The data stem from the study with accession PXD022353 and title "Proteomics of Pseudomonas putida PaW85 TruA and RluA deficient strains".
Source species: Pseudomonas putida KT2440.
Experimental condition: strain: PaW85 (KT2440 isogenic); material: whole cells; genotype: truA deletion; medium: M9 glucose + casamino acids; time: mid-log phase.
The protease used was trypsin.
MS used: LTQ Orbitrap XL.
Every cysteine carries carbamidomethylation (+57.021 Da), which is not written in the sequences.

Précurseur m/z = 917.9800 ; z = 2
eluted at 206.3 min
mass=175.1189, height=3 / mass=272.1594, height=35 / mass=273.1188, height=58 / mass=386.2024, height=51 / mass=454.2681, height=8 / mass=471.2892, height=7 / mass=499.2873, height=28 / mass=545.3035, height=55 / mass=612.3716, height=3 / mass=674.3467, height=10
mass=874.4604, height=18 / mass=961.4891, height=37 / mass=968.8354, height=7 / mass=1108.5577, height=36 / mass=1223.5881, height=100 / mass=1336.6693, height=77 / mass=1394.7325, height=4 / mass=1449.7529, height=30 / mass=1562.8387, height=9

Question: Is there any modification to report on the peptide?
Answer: No reportable modification.

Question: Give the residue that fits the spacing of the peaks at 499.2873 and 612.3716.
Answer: The distance between the peaks is 113.0843, which fits the residue mass of leucine or isoleucine (L/I), 113.0841.

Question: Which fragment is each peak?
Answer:
175.1189	y1 +R
545.3035	y5
674.3467	y6 +E
1108.5577	y10
1223.5881	y11 +D
1336.6693	y12 +I
1449.7529	y13 +L
1562.8387	y14 +L
273.1188	b3 +SGQ
386.2024	b4 +L
499.2873	b5 +L
612.3716	b6 +I
874.4604	b8 +DF
961.4891	b9 +S
471.2892	a5

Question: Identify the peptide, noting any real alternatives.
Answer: SGQLLIDFSSLEPTATR
Probability: 99%
Runners-up: nothing close

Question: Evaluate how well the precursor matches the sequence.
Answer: The theoretical m/z is 917.9809, which gives an error of -1.0 ppm.

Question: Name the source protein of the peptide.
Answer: 3-hydroxyisobutyrate dehydrogenase family protein (PP_1143, Q88NR2), residues 91 to 107.